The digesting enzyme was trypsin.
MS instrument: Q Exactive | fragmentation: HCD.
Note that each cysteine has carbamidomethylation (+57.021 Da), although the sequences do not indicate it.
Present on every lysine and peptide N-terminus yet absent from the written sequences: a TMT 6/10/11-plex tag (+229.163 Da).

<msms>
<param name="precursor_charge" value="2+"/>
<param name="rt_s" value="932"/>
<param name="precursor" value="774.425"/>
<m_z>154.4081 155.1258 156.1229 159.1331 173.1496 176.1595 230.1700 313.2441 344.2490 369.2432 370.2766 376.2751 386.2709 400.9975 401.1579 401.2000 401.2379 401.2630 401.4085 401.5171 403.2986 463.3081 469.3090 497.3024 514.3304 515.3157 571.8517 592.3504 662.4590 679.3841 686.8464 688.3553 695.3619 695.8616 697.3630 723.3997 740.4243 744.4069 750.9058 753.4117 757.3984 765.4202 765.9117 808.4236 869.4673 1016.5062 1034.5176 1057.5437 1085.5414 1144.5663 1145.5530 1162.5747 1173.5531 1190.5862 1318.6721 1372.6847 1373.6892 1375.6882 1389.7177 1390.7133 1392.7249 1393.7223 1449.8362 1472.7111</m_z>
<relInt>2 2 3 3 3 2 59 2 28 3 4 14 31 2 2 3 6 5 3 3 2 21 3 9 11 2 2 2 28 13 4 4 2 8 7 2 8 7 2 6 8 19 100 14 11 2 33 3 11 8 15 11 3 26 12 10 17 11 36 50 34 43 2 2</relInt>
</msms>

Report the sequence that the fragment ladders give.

The precursor ion (m/z 774.425, charge 2+) has a neutral mass of 1546.835 Da.

Reading from the C-terminal end, the y series starts at water plus a proton (19.018):
y1 376.2751: +357.2573 = K(+229.16)
y2 463.3081: +87.0330 = S
y3 592.3504: +129.0423 = E
y4 679.3841: +87.0337 = S
y5 808.4236: +129.0395 = E
y7 1034.5176: +226.0940 = a gap consistent with E + P
y8 1162.5747: +128.0571 = Q
Delta mass, final y ion to intact peptide (MH+): 385.27 = R with the terminal +229.16

The b-ion series, read from the N-terminus, with a start of 1.007 (one proton):
b1 386.2709: +385.2636 = R with the terminal +229.16
b2 514.3304: +128.0595 = Q
b4 740.4243: +226.0939 = a gap consistent with E + P
b5 869.4673: +129.0430 = E
b7 1085.5414: +216.0741 = a gap consistent with D + T, or E + S
From the end of the b ladder to the whole peptide (MH+, less water): 444.29 = a gap consistent with K(+229.16) + S

Result: RQ[226.0939 Da]ESESK, incomplete where a mass is shown.

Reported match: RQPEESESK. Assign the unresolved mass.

- PE: calculated 226.095, observed 226.0939
Calculated mass 1546.836 Da; observed 1546.835 Da.

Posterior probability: 0.99
Fragment matches: 376.28 y1 | 463.31 y2 | 592.35 y3 | 679.38 y4 | 808.42 y5 | 1034.52 y7 | 1162.57 y8 | 386.27 b1 | 514.33 b2 | 740.42 b4 | 869.47 b5 | 1085.54 b7 | 1016.51 y7-H2O | 1144.57 y8-H2O | 1145.55 y8-NH3 | 497.30 b2-NH3 | 723.40 b4-NH3 | 1057.54 a7 | 765.42 precursor-H2O++ | 765.91 precursor-NH3++ | 230.17 tag ion